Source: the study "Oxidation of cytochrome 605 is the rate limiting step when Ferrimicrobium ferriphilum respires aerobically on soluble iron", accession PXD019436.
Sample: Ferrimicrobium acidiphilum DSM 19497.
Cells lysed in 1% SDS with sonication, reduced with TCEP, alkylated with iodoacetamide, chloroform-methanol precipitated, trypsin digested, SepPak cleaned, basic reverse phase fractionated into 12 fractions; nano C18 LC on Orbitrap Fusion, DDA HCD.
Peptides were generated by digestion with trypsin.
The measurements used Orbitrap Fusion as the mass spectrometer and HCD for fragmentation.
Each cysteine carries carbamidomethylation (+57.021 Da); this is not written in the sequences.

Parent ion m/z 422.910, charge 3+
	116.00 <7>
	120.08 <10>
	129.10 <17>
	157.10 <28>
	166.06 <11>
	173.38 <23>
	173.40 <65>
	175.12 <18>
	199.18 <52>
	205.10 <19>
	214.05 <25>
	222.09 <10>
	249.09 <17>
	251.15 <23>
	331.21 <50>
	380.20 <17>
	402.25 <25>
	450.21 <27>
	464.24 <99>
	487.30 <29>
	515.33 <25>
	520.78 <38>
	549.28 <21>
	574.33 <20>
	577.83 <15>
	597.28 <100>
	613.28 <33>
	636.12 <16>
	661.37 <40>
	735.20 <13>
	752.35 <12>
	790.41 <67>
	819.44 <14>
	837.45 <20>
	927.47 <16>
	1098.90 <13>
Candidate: LLIHQ(deam)SSGVGVR (confidence 99%)
Modifications: deamidation on Q5; Formula: C55H95N17O17; Calculated mass: 1265.7092 Da; Share of listed intensity explained: 51%; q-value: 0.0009; Taxon: Ferrimicrobium acidiphilum; Residues whose order the peaks leave open: G10-V11
Fragment annotation: 175.12 y1 | 331.21 y3 | 487.30 y5 | 574.33 y6 | 661.37 y7 | 790.41 y8 | 927.47 y9 | 464.24 y9 2+ | 520.78 y10 2+ | 837.45 b8 | 819.44 b8-H2O | 199.18 a2 | 129.10 int GV-CO | 157.10 int GV | 251.15 int IH